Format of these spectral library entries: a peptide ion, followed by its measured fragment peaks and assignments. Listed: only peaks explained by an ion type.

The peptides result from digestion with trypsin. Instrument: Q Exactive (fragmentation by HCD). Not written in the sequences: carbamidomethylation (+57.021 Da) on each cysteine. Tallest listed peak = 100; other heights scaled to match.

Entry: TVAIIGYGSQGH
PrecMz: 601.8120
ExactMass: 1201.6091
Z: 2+
mzs: [84.045, 86.097, 101.071, 110.072, 136.076, 143.118, 156.077, 157.133, 171.113, 173.128, 185.128, 201.123, 213.101, 244.166, 272.160, 357.249, 385.244, 428.187, 485.209, 648.273, 705.294, 818.379, 1002.500]
intensities: [11, 82, 16, 13, 17, 11, 15, 20, 10, 100, 18, 81, 13, 9, 98, 17, 30, 8, 26, 17, 75, 51, 29]
annotation: ["imm Q-NH3", "imm L/I", "imm Q", "imm H", "imm Y", "VA-CO internal", "y1", "AI-CO internal", "VA internal", "a2", "AI internal", "b2", "y2", "a3", "b3", "a4", "b4", "y4", "y5", "y6", "y7", "y8", "y10"]
How sure: 0.99